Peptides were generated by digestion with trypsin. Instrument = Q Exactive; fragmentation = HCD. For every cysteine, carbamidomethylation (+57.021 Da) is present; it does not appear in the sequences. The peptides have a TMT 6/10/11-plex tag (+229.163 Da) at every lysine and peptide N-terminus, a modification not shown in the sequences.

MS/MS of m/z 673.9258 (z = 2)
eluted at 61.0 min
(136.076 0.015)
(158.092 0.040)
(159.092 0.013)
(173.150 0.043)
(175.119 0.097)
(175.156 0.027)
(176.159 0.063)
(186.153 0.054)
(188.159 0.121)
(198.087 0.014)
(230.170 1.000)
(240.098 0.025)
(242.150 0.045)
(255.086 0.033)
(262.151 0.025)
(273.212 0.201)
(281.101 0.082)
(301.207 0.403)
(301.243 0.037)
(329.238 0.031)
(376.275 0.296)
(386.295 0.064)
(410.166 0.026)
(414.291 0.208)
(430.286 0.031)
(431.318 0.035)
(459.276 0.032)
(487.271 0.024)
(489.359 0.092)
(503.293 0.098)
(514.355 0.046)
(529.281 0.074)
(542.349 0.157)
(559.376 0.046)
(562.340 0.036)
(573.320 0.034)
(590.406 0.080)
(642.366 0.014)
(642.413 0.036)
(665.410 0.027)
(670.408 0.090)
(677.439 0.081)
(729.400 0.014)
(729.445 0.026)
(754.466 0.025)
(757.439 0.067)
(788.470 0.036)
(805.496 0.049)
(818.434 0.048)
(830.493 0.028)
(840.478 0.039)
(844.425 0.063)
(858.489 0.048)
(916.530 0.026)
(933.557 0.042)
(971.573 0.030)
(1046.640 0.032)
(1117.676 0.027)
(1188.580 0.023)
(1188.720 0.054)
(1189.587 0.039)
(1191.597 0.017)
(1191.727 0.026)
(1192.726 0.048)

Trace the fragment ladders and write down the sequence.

The precursor ion (m/z 673.9258, charge 2+) has a neutral mass of 1345.837 Da.

y-ion series, C-terminus onward, starting at 19.018 (water plus a proton):
y1 376.275: +357.257 = K(+229.16)
y2 489.359: +113.084 = L/I
y3 590.406: +101.047 = T
y4 677.439: +87.033 = S
y5 805.496: +128.057 = Q
y6 933.557: +128.061 = Q
y7 1046.640: +113.083 = L/I
Spacing between the final y ion and MH+: 300.20 = A with the terminal +229.16

The b-ion series, read from the N-terminus, with a start of 1.007 (one proton):
b1 301.207: +300.200 = A with the terminal +229.16
b2 414.291: +113.084 = L/I
b3 542.349: +128.058 = Q
b4 670.408: +128.059 = Q
b5 757.439: +87.031 = S
b6 858.489: +101.050 = T
b7 971.573: +113.084 = L/I
Remainder from the last b ion to MH+ minus water: 357.26 = K(+229.16)

ALQQSTLK matches; calculated mass 1345.833 Da. Note that the steps do not separate L from I.

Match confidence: high, 99%
Marked peaks:
| m/z | ion |
|---|---|
| 230.170 | intact tag |
| 242.150 | internal LQ |
| 273.212 | a1 |
| 301.207 | b1 |
| 376.275 | y1 |
| 386.295 | a2 |
| 414.291 | b2 |
| 489.359 | y2 |
| 514.355 | a3 |
| 542.349 | b3 |
| 590.406 | y3 |
| 642.413 | a4 |
| 665.410 | parent-NH3++ |
| 670.408 | b4 |
| 677.439 | y4 |
| 729.445 | a5 |
| 757.439 | b5 |
| 788.470 | y5-NH3 |
| 805.496 | y5 |
| 830.493 | a6 |
| 840.478 | b6-H2O |
| 858.489 | b6 |
| 916.530 | y6-NH3 |
| 933.557 | y6 |
| 971.573 | b7 |
| 1046.640 | y7 |